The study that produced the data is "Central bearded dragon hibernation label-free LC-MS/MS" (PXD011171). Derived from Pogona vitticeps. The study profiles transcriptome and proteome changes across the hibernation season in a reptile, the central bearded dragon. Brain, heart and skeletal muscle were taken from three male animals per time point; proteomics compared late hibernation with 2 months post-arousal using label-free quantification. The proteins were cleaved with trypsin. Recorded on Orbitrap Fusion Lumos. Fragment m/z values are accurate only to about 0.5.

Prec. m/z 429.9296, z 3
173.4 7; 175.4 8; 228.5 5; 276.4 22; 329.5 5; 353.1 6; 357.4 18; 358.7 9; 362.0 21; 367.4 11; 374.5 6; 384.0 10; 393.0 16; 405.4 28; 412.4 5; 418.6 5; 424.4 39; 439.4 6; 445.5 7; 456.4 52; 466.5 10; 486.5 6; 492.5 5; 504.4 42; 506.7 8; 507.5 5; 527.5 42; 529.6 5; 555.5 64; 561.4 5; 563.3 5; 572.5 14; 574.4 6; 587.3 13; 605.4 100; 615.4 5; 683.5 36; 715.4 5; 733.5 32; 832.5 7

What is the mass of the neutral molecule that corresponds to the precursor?
Subtract 1.00728 from the m/z and multiply the result by 3: 1286.767 Da.

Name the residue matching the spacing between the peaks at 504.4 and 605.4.
They sit 101.0 apart, and that matches threonine (T) (residue mass 101.0).

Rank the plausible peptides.
RSIVVKTVETR (confidence 99%)

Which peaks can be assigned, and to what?
605.4 is y5; 555.5 is b5; 456.4 is b4; 504.4 is y4; 683.5 is b6; 733.5 is y6; 405.4 is y3; 276.4 is y2; 357.4 is b3; 393.0 is b7++; 367.4 is y6++; 384.0 is b7-H2O++; 466.5 is y8++; 175.4 is y1; 832.5 is y7; 486.5 is y4-H2O; 439.4 is b4-NH3; 329.5 is a3

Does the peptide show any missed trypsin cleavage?
2 (after R1 and K6).

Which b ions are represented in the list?
b3, b4, b5, b6 and b7.

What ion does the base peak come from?
m/z 605.4 is identified as y5, representing the last 5 residues (TVETR), charge 1+.